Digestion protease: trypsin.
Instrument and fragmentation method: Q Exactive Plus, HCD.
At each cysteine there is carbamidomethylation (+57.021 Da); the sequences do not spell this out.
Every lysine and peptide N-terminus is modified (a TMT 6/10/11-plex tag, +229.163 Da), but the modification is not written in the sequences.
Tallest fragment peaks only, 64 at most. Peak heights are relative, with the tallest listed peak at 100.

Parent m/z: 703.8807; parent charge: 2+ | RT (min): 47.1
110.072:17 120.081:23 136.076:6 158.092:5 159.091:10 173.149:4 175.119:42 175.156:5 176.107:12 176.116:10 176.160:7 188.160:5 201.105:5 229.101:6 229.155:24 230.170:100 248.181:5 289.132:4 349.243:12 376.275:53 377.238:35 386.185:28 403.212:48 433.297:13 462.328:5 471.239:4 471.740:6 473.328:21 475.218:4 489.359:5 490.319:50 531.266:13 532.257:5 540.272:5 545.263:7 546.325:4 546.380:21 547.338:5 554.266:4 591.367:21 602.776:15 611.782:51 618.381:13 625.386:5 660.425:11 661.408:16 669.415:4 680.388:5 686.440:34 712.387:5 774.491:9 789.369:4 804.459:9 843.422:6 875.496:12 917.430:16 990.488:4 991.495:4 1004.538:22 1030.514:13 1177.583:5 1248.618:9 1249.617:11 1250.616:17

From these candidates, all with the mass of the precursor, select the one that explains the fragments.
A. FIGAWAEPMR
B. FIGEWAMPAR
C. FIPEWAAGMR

FIGAWAEPMR, labeled A.

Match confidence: 99%
Peak annotations: 120.081 [immonium F], 158.092 [y1-17], 159.091 [immonium W], 175.119 [y1], 230.170 [intact tag], 289.132 [y2-17], 349.243 [a1], 377.238 [b1], 386.185 [y3-17], 403.212 [y3], 462.328 [a2], 490.319 [b2], 532.257 [y4], 547.338 [b3], 618.381 [b4], 789.369 [y6], 804.459 [b5], 875.496 [b6], 917.430 [y8], 1004.538 [b7], 1030.514 [y9]